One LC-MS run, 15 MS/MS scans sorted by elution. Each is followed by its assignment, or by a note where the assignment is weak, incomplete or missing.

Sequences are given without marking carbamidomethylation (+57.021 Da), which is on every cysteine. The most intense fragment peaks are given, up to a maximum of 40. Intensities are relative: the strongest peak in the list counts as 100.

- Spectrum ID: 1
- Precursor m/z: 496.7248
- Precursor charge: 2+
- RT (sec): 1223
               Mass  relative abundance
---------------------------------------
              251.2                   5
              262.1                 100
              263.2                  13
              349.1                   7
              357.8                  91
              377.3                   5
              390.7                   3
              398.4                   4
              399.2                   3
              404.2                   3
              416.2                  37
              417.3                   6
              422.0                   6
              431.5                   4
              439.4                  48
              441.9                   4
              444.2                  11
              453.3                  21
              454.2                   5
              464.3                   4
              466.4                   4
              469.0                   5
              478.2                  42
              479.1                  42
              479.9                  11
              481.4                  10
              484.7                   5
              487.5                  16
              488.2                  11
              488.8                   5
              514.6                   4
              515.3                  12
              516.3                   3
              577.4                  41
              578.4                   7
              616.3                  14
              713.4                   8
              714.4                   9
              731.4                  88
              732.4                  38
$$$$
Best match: DYHVTDSR
P(correct): 95%
PTMs: none
Matched intensity: 75%
Protein: Exported protein, putative (ACA1_207480, L8H0M4)
Neutral mass: 991.435 Da
Fragment assignments:
ion	m/z
y(2)	262.1
y(6) 2+	357.8
b(6)	731.4
y(7) 2+	439.4
y(4)	478.2
y(5)	577.4
b(6) M+1	732.4
b(3)	416.2
p-H2O 2+	487.5
b(5)	616.3
b(4)	515.3
y(6)	714.4
b(6)-H2O	713.4
y(5) M+1	578.4
b(3) M+1	417.3
a(2)	251.2
y(3)	377.3
b(4) M+1	516.3

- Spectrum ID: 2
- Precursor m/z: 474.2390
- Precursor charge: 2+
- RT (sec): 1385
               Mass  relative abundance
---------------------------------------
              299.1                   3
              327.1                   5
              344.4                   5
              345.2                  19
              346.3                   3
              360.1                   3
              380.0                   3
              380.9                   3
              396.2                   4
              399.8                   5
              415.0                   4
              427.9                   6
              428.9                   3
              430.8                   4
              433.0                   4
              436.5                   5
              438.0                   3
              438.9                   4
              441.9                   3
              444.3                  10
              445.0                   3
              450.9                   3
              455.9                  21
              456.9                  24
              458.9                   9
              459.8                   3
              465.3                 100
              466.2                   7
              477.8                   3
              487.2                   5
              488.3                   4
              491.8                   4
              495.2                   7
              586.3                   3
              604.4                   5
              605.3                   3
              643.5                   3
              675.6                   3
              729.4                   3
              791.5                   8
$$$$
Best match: QGSACVGLR
P(correct): 55%
Alternative assignments: something unlisted - 45%
Neutral mass: 946.463 Da
Fragment assignments:
ion	m/z
p-H2O 2+	465.3
y(3)	345.2
y(4)	444.3
y(5)	604.4
b(5)-NH3	487.2

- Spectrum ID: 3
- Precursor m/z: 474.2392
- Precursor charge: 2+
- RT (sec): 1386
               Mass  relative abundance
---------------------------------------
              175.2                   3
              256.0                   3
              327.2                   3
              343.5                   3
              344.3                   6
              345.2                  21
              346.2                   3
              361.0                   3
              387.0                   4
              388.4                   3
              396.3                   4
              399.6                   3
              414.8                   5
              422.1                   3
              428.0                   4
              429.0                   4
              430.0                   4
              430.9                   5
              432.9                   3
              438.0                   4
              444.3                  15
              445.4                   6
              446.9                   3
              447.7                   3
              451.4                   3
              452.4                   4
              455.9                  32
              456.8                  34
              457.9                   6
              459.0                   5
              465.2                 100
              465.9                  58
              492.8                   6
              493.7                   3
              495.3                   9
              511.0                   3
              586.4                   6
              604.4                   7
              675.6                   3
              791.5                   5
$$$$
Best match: QGSACVGLR
P(correct): 70%
Alternative assignments: something unlisted - 30%
Neutral mass: 946.464 Da
Fragment assignments:
ion	m/z
p-H2O 2+	465.2
y(3)	345.2
y(4)	444.3
y(5)	604.4
y(4) M+1	445.4
b(4)	344.3
y(1)	175.2
b(3)-NH3	256.0

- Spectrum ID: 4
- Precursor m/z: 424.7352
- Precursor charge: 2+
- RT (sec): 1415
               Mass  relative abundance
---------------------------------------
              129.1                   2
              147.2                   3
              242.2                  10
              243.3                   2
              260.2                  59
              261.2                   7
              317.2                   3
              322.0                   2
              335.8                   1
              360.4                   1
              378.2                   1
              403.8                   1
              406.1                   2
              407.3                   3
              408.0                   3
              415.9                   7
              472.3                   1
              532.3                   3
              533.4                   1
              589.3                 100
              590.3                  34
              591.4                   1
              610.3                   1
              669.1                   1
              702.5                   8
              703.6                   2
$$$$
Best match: QM(ox)QKGLK
P(correct): 40%
Alternative assignments: something unlisted - 60%
Neutral mass: 847.456 Da
Fragment assignments:
ion	m/z
b(5)	589.3
y(2)	260.2
b(5) M+1	590.3
y(2)-H2O	242.2
b(6)	702.5
p-H2O 2+	415.9
y(3)	317.2
y(1)	147.2
b(4)	532.3
b(6) M+1	703.6
b(4) M+1	533.4

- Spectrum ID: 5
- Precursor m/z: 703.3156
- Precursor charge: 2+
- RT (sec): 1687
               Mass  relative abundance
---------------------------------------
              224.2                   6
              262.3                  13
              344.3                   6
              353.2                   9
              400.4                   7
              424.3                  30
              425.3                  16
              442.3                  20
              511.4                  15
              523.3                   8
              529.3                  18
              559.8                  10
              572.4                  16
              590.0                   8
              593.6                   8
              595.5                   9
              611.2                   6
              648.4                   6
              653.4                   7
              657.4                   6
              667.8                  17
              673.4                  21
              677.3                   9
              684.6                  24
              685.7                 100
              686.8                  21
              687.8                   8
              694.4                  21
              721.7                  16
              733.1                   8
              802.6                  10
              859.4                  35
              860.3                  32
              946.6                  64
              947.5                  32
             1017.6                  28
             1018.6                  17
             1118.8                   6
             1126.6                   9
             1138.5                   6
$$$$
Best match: ESATASGETFYSR
P(correct): 99%
PTMs: none
Matched intensity: 49%
Protein: Laminin egflike (Domains iii and v) domain containing protein (ACA1_390170, L8GPZ0)
Neutral mass: 1404.617 Da
Fragment assignments:
ion	m/z
y(8)	946.6
y(7)	859.4
y(8) M+1	947.5
y(9)	1017.6
p-H2O 2+	694.4
y(5)	673.4
b(5)-H2O	442.3
b(6)-H2O	529.3
y(9) M+1	1018.6
y(3)	425.3
y(4)	572.4
y(2)	262.3
y(10) 2+	559.8
y(6)	802.6
b(11)-H2O	1126.6
y(11) 2+	595.5
y(10)	1118.8

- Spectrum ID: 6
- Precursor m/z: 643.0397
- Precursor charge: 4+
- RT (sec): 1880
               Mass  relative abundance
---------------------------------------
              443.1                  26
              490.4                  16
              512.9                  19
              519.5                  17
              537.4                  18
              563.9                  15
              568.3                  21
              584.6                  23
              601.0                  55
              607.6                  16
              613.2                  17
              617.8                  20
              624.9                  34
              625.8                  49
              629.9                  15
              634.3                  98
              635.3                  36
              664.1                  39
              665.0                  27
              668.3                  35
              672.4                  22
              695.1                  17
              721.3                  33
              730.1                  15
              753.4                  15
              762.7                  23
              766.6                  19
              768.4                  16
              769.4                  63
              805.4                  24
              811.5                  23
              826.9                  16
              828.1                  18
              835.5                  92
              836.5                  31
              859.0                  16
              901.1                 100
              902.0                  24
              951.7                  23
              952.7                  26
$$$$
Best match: HEDASQTMDLDHKEEAEDLVEK
P(correct): 90%
PTMs: none
Matched intensity: 39%
Protein: PH domain containing protein (ACA1_176140, L8HKL1)
Neutral mass: 2568.130 Da
Fragment assignments:
ion	m/z
y(15) 2+	901.1
y(14) 2+	835.5
b(7)	769.4
y(15) 3+	601.0
y(11) 2+	664.1
b(6)	668.3
y(12) 2+	721.3
y(11) 3+	443.1
y(16) 2+	951.7

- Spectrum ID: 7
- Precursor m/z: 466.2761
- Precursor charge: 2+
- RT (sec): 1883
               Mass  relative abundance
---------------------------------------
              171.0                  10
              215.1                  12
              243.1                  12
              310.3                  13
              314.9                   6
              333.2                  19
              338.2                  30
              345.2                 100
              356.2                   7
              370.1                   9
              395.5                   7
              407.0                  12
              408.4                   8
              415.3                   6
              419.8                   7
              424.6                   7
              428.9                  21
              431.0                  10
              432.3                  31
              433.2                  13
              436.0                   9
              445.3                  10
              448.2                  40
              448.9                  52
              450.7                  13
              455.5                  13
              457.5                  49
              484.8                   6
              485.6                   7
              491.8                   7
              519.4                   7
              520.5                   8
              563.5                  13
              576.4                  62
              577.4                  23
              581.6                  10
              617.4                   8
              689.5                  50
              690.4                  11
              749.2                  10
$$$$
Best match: EIIGSVSVK
P(correct): 90%
PTMs: none
Matched intensity: 58%
Protein: Uncharacterized protein (ACA1_203630, L8GSY8)
Neutral mass: 930.538 Da
Fragment assignments:
ion	m/z
y(7) 2+	345.2
y(6)	576.4
y(7)	689.5
p-H2O 2+	457.5
y(4)	432.3
b(3)-H2O	338.2
y(6) M+1	577.4
y(3)	333.2
y(4) M+1	433.2
a(2)	215.1
b(2)	243.1
y(7) M+1	690.4
b(3)	356.2
y(5)	519.4
y(4)-NH3	415.3

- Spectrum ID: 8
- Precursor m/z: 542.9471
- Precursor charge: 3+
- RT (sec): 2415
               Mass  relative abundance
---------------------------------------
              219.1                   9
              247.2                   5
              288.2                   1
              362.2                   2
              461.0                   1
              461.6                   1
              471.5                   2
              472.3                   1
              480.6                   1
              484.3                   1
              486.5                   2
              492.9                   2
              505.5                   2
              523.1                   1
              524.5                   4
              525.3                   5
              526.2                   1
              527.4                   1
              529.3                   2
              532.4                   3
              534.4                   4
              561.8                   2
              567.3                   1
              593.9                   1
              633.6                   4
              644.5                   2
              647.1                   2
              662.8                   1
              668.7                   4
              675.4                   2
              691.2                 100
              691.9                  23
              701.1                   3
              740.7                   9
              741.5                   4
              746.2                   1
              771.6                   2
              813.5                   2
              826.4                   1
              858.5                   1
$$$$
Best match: FVDGRPTWYTVSAK
P(correct): 85%
Alternative assignments: something unlisted - 15%
PTMs: none
Matched intensity: 62%
Protein: Exported protein, putative (ACA1_207480, L8H0M4)
Neutral mass: 1625.819 Da
Fragment assignments:
ion	m/z
y(12) 2+	691.2
y(13) 2+	740.7
a(2)	219.1
b(2)	247.2
y(11) 2+	633.6
y(6)	668.7
b(9) 2+	561.8
b(8)-H2O 2+	471.5

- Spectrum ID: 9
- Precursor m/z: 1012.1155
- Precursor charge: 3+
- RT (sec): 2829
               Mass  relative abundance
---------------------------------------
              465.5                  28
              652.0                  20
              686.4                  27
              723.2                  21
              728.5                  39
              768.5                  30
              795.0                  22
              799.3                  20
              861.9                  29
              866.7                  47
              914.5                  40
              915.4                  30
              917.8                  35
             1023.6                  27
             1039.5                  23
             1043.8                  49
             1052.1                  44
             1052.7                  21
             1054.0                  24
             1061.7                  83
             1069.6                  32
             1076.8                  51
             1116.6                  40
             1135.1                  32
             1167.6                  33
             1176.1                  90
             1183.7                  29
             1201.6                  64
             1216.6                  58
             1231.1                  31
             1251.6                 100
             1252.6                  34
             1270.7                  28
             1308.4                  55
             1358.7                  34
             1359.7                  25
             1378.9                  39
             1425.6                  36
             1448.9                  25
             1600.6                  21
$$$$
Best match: GPDDSDVEVQTTDNSDGTYTAVYALTGDK
P(correct): 60%
Alternative assignments: something unlisted - 40%
Neutral mass: 3033.325 Da
Fragment assignments:
ion	m/z
b(24) 2+	1251.6
y(11)	1201.6
b(25) 2+	1308.4
y(8) or b(17) 2+	866.7
b(9)	914.5
b(14)-H2O 2+	728.5
b(18) 2+	917.8
b(26) 2+	1358.7
b(9) M+1	915.4
y(11)-H2O	1183.7
b(7)	686.4
y(12) 2+	652.0

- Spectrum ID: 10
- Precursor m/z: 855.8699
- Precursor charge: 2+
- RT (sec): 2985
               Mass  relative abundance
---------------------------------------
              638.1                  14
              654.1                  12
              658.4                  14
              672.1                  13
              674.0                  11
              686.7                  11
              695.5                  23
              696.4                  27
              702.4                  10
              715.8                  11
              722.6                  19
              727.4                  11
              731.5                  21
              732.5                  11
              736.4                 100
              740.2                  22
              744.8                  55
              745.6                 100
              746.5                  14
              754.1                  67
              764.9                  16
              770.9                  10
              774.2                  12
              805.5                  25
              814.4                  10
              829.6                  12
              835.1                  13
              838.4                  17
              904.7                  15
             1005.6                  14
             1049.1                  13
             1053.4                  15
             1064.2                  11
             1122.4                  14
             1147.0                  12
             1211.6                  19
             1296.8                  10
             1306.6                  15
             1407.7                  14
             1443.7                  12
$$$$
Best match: none found
Neutral mass: 1709.725 Da

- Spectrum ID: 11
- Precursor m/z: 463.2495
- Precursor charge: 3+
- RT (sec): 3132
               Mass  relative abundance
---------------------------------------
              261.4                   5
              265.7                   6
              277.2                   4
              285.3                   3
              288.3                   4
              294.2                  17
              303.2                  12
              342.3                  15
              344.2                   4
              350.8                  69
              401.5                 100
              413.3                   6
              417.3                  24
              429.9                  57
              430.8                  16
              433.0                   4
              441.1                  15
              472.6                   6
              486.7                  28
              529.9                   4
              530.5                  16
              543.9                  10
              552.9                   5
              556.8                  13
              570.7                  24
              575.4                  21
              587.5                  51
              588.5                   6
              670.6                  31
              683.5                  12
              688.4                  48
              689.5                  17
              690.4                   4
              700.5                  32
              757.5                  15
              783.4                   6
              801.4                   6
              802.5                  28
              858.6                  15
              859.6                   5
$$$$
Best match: LTTNEEVALELR
P(correct): 40%
Alternative assignments: something unlisted - 60%
Neutral mass: 1386.727 Da
Fragment assignments:
ion	m/z
y(6) 2+	350.8
b(8) 2+	429.9
y(10) 2+	587.5
b(6)	688.4
y(6)	700.5
b(9) 2+	486.7
y(3)	417.3
b(6) M+1	689.5
y(4)	530.5
b(8)	858.6
y(6)-NH3	683.5
y(4) 2+	265.7
b(4)-NH3	413.3
b(8) M+1	859.6

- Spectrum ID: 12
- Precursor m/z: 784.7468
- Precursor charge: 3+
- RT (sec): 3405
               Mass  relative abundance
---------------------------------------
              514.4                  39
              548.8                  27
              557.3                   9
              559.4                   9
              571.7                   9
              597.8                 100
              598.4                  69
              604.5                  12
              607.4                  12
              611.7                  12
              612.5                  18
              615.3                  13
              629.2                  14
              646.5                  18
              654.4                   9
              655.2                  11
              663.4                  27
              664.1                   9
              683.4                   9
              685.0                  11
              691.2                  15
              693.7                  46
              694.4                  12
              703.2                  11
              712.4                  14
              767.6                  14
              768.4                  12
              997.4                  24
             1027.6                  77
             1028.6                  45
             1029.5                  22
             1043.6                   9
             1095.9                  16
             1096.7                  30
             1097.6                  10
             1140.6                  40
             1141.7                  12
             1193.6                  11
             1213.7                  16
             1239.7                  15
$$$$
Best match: AAQACLVVQATVLPYYGLSAEK
P(correct): 90%
PTMs: only the fixed ones
Matched intensity: 45%
Protein: Uncharacterized protein (ACA1_164740, L8GSP2)
Neutral mass: 2351.219 Da
Fragment assignments:
ion	m/z
b(12)-H2O 2+	597.8
y(9)	1027.6
y(9) M+1	1028.6
y(10)	1140.6
y(9) 2+	514.4
b(13) 2+	663.4
y(11)	1239.7
b(6)	615.3
y(10) M+1	1141.7
y(6)	604.5
b(13)-H2O 2+	654.4
b(11) 2+	557.3

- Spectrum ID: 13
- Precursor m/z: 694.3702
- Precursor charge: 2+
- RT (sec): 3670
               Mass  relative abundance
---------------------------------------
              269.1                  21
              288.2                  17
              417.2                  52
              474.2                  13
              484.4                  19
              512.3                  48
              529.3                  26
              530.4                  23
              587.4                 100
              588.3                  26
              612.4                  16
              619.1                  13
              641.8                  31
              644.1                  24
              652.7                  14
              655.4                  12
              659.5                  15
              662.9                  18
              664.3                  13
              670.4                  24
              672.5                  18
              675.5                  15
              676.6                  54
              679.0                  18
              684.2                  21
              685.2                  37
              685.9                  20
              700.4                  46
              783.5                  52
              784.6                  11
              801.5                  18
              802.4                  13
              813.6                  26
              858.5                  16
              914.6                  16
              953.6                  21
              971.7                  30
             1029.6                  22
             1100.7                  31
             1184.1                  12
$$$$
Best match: no reliable match
Neutral mass: 1386.726 Da

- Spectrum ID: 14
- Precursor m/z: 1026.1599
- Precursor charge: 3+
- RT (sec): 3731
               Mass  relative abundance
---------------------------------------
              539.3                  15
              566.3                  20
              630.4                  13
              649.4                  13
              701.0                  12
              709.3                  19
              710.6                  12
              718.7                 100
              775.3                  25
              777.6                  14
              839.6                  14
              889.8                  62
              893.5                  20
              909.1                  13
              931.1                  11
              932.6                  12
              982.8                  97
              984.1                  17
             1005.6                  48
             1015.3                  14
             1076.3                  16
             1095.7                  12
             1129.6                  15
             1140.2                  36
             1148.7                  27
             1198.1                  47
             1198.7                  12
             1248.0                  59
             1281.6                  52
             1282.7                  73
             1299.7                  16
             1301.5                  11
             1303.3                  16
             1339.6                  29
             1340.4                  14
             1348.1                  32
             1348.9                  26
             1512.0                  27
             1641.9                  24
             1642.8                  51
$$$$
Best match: (pyro)-QTGINSVVEAMSVTQIPDFHSGIQDTYR
P(correct): 90%
PTMs: cyclisation to pyroglutamate on the N-terminus
Matched intensity: 43%
Protein: linoleate 8R-lipoxygenase (ACA1_097600, L8GJT1)
Neutral mass: 3075.458 Da
Fragment assignments:
ion	m/z
y(12) 2+	718.7
y(17) 2+	982.8
y(15) 2+	889.8
b(13)-H2O or y(23)-H2O 2+	1281.6
y(24) 2+	1348.1
y(13) 2+	775.3
b(16)	1641.9
b(9)-H2O	893.5
b(6)-H2O	566.3
y(9)	1076.3
b(13)	1299.7
b(11)-H2O	1095.7
b(14) 2+	701.0

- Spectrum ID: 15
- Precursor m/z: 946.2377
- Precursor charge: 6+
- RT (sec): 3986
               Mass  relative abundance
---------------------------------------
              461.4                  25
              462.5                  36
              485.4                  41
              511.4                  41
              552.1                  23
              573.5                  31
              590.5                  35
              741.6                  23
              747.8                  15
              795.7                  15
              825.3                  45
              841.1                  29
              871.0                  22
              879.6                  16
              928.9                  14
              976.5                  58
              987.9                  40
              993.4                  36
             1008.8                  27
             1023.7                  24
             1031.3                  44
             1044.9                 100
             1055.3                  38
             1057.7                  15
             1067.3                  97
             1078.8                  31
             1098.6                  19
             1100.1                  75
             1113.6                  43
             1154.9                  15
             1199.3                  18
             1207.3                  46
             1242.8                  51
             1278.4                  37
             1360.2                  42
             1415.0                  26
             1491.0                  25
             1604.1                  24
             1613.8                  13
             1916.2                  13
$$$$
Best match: not identified
Neutral mass: 5671.383 Da

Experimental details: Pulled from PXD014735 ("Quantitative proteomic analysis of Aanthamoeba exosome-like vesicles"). Material from Acanthamoeba castellanii was analysed. Conditions of this sample: strain: ATCC 30010; material: extracellular vesicles from culture supernatant; medium: PYG medium (proteose peptone yeast extract glucose); extract: exosome-like vesicle protein, trypsin digest, desalted. Digestion of the proteins employed trypsin. Instrument: LTQ Orbitrap; fragmentation: CID. Fragments were measured at unit resolution, so match them within 0.5 m/z.